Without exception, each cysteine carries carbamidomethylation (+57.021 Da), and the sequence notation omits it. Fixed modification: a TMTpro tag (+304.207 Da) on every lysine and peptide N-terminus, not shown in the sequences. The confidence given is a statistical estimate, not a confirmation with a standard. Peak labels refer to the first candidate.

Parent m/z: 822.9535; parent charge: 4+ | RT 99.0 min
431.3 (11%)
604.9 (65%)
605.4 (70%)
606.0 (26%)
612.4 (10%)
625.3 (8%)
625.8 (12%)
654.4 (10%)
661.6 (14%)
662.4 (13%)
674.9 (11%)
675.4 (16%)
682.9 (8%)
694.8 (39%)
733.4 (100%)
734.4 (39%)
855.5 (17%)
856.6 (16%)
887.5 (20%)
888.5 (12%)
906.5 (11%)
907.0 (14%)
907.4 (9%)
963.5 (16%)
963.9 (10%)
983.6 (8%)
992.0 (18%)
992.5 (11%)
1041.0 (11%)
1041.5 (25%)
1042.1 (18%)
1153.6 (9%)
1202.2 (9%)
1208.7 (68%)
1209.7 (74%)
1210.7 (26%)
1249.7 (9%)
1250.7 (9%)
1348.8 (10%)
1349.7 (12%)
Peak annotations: 855.5 -> y7+ | 983.6 -> y9+ | 1208.7 -> y11+ | 604.9 -> y11++ | 654.4 -> y12++ | 682.9 -> y13++ | 733.4 -> b4+ | 887.5 -> b6+ | 612.4 -> b10++ | 906.5 -> b16++ | 963.5 -> b17++ | 992.0 -> b18++ | 1041.5 -> b19++ | 1153.6 -> b21++ or y23++ | 734.4 -> b4+ iso1 | 888.5 -> b6+ iso1
Best match: EVEAPGPPAAFGIDGVIGVPQGAPVELEIR (prob. 90%)
Chemical formula: C143[13C]7H239N35[15N]2O45
Precursor error: +3.7 ppm
Intensity explained: 49%
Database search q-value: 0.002
Protein: DUF177 domain-containing protein (KY5_5751, A0A291QGD8)
Protein's organism: Streptomyces formicae
Stretches of unproven order: E1-A4, P5-G6, P7-A10, F11-V16, P20-Q21, G22-A23, P24-R30

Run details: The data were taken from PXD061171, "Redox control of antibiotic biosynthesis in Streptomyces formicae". The sample analysed here came from Streptomyces formicae. The sample: material: whole-cell biomass; medium: SFM agar; time: 5 days growth. Proteolytic enzyme: trypsin. Acquisition details: instrument Orbitrap Eclipse, fragmentation CID. Fragment tolerance: 0.5 m/z.